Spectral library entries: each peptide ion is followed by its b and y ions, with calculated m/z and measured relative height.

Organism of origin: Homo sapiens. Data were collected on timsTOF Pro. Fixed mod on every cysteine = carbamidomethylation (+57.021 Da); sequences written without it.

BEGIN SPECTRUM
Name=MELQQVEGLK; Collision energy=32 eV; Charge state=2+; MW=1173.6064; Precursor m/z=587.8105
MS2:
261.090  318 (b2)
317.218  1000 (y3)
446.261  718 (y4)
545.329  864 (y5)
673.388  991 (y6)
729.360  491 (b6)
801.446  409 (y7)
914.531  673 (y8)
1043.573  446 (y9)
END SPECTRUM

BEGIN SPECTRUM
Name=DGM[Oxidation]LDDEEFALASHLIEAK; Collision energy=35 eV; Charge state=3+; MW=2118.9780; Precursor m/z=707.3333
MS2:
320.091  575 (b3)
573.361  347 (y5)
710.420  234 (y6)
729.385  695 (y13^2)
786.899  659 (y14^2)
797.452  767 (y7)
844.412  772 (y15^2)
868.489  1000 (y8)
900.954  287 (y16^2)
981.573  359 (y9)
END SPECTRUM

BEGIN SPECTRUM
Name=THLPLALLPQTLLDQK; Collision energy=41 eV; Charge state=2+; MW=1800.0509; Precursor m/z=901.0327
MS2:
239.114  90 (b2)
275.171  139 (y2)
352.198  1000 (b3)
390.198  288 (y3)
449.251  112 (b4)
503.282  209 (y4)
562.335  229 (b5)
616.366  117 (y5)
633.372  162 (b6)
717.414  109 (y6)
746.456  351 (b7)
845.473  33 (y7)
859.540  255 (b8)
942.525  359 (y8)
1055.609  161 (y9)
1168.694  112 (y10)
1239.731  124 (y11)
1411.867  42 (b13)
1449.868  136 (y13)
1526.894  168 (b14)
1562.952  81 (y14)
END SPECTRUM

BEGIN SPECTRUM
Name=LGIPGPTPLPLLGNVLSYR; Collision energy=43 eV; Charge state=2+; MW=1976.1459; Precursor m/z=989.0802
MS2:
284.197  1000 (b3)
338.182  562 (y2)
636.372  509 (b7)
808.431  455 (y7)
846.508  723 (b9)
921.515  669 (y8)
1131.652  527 (y10)
1341.789  214 (y12)
END SPECTRUM

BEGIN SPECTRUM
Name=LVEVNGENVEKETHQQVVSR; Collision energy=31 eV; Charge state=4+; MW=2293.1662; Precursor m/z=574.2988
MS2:
213.160  142 (b2)
427.236  721 (y7^2)
460.288  228 (y4)
477.759  508 (y8^2)
555.314  498 (b5)
588.346  1000 (y5)
606.317  655 (b11^2)
606.328  629 (y10^2)
670.838  264 (b12^2)
670.849  345 (y11^2)
716.405  604 (y6)
720.384  625 (y12^2)
777.405  645 (y13^2)
841.926  559 (y14^2)
853.464  142 (y7)
855.421  447 (b8)
870.437  406 (y15^2)
927.459  411 (y16^2)
954.489  355 (b9)
954.512  350 (y8)
1083.532  294 (b10)
1083.554  254 (y9)
1211.627  386 (b11)
1211.649  305 (y10)
1340.669  107 (b12)
1340.692  320 (y11)
END SPECTRUM

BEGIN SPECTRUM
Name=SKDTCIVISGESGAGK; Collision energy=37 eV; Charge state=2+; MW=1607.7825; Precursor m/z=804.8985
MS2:
331.161  357 (b3)
332.193  411 (y4)
419.225  478 (y5)
548.267  483 (y6)
592.240  459 (b5)
605.289  362 (y7)
692.321  957 (y8)
705.324  309 (b6)
804.392  314 (b7)
805.405  1000 (y9)
904.473  300 (y10)
917.476  604 (b8)
1061.530  193 (b10)
1278.636  266 (y13)
1393.663  174 (y14)
END SPECTRUM

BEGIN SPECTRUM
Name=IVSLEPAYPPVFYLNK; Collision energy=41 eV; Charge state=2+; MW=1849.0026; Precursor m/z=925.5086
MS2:
213.160  754 (b2)
300.192  585 (b3)
413.276  392 (b4)
537.303  778 (y4)
542.318  801 (b5)
639.371  474 (b6)
684.372  404 (y5)
710.408  772 (b7)
873.472  251 (b8)
880.493  339 (y7)
970.524  281 (b9)
977.545  1000 (y8)
1140.609  251 (y9)
1166.646  199 (b11)
1211.646  333 (y10)
1308.699  836 (y11)
1437.741  322 (y12)
1550.825  117 (y13)
1637.857  351 (y14)
END SPECTRUM

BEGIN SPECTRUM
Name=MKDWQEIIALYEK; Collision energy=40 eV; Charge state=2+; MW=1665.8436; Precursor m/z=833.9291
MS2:
375.170  734 (b3)
439.219  665 (y3)
552.303  594 (y4)
561.249  70 (b4)
623.340  636 (y5)
736.424  280 (y6)
818.350  518 (b6)
849.508  923 (y7)
931.434  503 (b7)
978.551  692 (y8)
1044.518  636 (b8)
1106.609  1000 (y9)
1228.639  413 (b10)
1292.688  343 (y10)
1407.715  406 (y11)
END SPECTRUM

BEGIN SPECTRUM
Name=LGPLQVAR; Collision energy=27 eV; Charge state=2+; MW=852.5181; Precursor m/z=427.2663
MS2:
246.156  122 (y2)
268.166  113 (b3)
345.224  254 (y3)
473.283  827 (y4)
509.308  108 (b5)
586.367  947 (y5)
683.420  571 (y6)
740.441  1000 (y7)
END SPECTRUM

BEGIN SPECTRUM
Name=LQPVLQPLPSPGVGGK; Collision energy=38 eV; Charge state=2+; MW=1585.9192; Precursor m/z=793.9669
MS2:
204.134  17 (y2)
242.150  122 (b2)
261.156  47 (y3)
339.203  26 (b3)
360.224  16 (y4)
417.246  12 (y5)
438.271  289 (b4)
514.298  202 (y6)
551.355  144 (b5)
601.330  37 (y7)
679.414  161 (b6)
698.383  312 (y8)
776.466  25 (b7)
811.467  33 (y9)
889.551  43 (b8)
908.520  1000 (y10)
986.603  16 (b9)
1036.579  151 (y11)
1073.635  4 (b10)
1149.663  106 (y12)
1170.688  11 (b11)
1227.710  12 (b12)
1248.731  19 (y13)
1326.778  9 (b13)
1345.784  102 (y14)
1440.821  8 (b15)
1473.842  10 (y15)
END SPECTRUM

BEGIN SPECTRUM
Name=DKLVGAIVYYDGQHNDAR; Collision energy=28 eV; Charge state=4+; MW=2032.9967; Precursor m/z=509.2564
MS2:
244.129  447 (b2)
246.156  640 (y2)
399.186  490 (y7^2)
538.231  1000 (y9^2)
584.340  562 (b6)
612.285  274 (y5)
619.763  582 (y10^2)
697.424  476 (b7)
740.343  356 (y6)
796.493  327 (b8)
797.365  779 (y7)
912.392  385 (y8)
1075.455  322 (y9)
END SPECTRUM

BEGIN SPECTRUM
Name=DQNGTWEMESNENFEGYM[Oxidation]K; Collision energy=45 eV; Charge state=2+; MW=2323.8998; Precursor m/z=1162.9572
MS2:
457.212  1000 (y3)
514.233  504 (y4)
516.205  926 (b5)
790.344  248 (y6)
831.327  802 (b7)
962.367  231 (b8)
1234.505  479 (y10)
END SPECTRUM